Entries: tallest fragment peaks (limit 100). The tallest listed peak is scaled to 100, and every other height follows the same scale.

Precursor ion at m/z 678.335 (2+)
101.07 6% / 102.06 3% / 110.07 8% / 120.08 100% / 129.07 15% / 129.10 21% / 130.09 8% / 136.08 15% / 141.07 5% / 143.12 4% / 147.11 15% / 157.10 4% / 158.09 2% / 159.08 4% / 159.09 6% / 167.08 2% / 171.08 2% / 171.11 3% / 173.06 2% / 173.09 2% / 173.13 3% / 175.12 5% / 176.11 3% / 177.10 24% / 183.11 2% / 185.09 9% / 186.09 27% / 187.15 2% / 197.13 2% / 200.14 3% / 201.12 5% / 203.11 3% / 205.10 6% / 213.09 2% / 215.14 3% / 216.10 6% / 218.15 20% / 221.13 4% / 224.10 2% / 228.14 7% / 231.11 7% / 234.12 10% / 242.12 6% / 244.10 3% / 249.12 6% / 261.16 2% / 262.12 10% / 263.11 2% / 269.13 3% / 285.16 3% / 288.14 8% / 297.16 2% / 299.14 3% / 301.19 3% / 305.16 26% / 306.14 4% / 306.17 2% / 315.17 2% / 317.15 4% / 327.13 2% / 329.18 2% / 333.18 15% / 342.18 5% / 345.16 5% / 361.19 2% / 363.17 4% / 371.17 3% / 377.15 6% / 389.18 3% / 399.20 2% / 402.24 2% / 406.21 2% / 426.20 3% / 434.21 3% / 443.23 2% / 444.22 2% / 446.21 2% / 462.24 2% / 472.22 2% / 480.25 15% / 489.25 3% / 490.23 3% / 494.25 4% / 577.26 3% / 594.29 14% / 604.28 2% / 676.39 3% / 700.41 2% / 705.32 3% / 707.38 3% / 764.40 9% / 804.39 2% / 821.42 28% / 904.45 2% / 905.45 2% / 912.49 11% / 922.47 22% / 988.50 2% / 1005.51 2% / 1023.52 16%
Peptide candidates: {"AGGFTTGGLNFDAK": 0.99}
Formula: C60H90N16O20; Theoretical neutral mass: 1354.6517 Da; Matched intensity: 73%; Bond coverage: 12 of 13; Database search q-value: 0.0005; Neutral mass: 1354.655 Da; Order taken from the database: A1-G2
Labelled peaks: y1 = 147.11, y2 = 218.15, y3 = 333.18, y4 = 480.25, y5 = 594.29, y6 = 707.38, y7 = 764.40, y8 = 821.42, y9 = 922.47, y10 = 1023.52, b2 = 129.07, b3 = 186.09, b5 = 434.21, y1-H2O = 129.10, y1-NH3 = 130.09, y2-H2O = 200.14, y2-NH3 = 201.12, y3-H2O = 315.17, y4-H2O = 462.24, y5-NH3 = 577.26, y8-NH3 = 804.39, y9-H2O = 904.45, y9-NH3 = 905.45, y10-H2O = 1005.51, a2 = 101.07, a3 = 158.09, a5 = 406.21, internal-TG-H2O = 141.07, internal-GL-CO = 143.12, internal-TG = 159.08, internal-GL = 171.11, internal-GF-CO = 177.10, internal-TT-H2O = 185.09, internal-TT = 203.11, internal-GF = 205.10, internal-TGG = 216.10, internal-FT-CO = 221.13, internal-LN = 228.14, internal-FT-H2O = 231.11, internal-NF-CO = 234.12, internal-FT = 249.12, internal-NF = 262.12, internal-FD = 263.11, internal-GLN = 285.16, internal-TTGG = 317.15, internal-TGGL = 329.18, internal-GGLN = 342.18, internal-GGFT = 363.17, internal-NFD = 377.15, internal-LNFD = 490.23, imm. F = 120.08

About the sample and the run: Recorded for this sample: organism: human gut metagenome; material: feces; clinical group: healthy. Proteins were subjected to digestion with trypsin. Mass spectrometer orbitrap, fragmentation HCD.